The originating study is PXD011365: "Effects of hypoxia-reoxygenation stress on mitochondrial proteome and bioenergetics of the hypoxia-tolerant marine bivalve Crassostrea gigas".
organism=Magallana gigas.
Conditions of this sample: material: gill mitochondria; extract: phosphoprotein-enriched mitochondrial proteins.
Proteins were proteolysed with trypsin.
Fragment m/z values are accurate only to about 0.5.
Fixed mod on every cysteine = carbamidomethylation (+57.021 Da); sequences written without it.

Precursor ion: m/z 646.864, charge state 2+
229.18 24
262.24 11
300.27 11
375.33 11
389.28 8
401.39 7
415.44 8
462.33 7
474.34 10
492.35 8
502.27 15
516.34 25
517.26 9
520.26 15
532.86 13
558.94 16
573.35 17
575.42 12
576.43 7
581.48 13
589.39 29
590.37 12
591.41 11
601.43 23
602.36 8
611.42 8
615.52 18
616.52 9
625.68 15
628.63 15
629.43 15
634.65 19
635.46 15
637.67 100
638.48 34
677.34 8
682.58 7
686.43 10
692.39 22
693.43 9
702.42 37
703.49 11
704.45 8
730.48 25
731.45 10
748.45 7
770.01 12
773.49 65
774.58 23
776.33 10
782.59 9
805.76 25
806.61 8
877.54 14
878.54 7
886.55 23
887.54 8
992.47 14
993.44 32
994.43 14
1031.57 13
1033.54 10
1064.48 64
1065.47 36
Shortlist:
  TGTFIALDVLSR: 0.99
Molecular formula: C58H97N15O18
Intensity explained: 40%
Bond coverage: 8 of 11
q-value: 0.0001
Neutral mass: 1291.713 Da
Order not fixed by the main ion series: T1-T3, S11-R12
Marked peaks: y2 at 262.24 | y3 at 375.33 | y4 at 474.34 | y5 at 589.39 | y6 at 702.42 | y7 at 773.49 | y8 at 886.55 | y9 at 1033.54 | b5 at 520.26 | b7 at 704.45 | b10 at 1031.57 | b4-18 at 389.28 | b5-18 at 502.27 | b6-18 at 573.35 | b7-18 at 686.43 | a5 at 492.35 | prec-18^2 at 637.67 | y5+i at 590.37 | y6+i at 703.49 | y7+i at 774.58 | y8+i at 887.54